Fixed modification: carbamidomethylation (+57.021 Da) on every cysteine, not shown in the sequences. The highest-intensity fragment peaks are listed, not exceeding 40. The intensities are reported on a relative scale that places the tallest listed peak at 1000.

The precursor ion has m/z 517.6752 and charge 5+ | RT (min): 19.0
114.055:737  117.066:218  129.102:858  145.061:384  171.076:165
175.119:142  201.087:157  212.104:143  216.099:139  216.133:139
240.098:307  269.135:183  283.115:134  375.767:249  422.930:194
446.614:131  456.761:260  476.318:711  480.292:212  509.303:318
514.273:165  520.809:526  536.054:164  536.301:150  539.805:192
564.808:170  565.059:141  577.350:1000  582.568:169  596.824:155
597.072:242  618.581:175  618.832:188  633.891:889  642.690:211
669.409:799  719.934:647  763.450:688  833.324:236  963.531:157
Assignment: (ac)-ASGADSKGDDLSTAILKQKNRPNR, 90%
Molecular formula: C106H182N36O39; Error: +1.2 ppm; From protein: Transitional endoplasmic reticulum ATPase (VCP, P55072); Organism: Homo sapiens; Precursor neutral mass: 2583.340 Da; Stretches of unproven order: G3-K7, G8-L11, Q18-N23
Matched peaks: 114.055 -> b1; 117.066 -> int(SG-CO); 145.061 -> int(SG); 175.119 -> y1; 201.087 -> b2; 212.104 -> int(PN); 216.099 -> int(SGA); 216.133 -> int(SK); 240.098 -> b3-H2O; 422.930 -> y10^3; 446.614 -> y11^3; 456.761 -> y7^2; 480.292 -> y12^3; 509.303 -> y13^3; 514.273 -> prec-NH3^5; 520.809 -> y8^2; 577.350 -> y9^2; 633.891 -> y10^2; 642.690 -> y17^3; 669.409 -> y11^2; 719.934 -> y12^2; 763.450 -> y13^2; 963.531 -> y17^2

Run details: Species of origin: Homo sapiens. Part of the Human Proteome Project chromosome-centric effort to find missing proteins in ejaculated human spermatozoa. Sperm proteins were fractionated and analysed by shotgun LC-MS/MS, with candidate missing proteins validated by targeted LC-SRM and antibody-based methods. Sample conditions: material: ejaculated spermatozoa. Proteolytic enzyme: trypsin. Acquired with HCD fragmentation.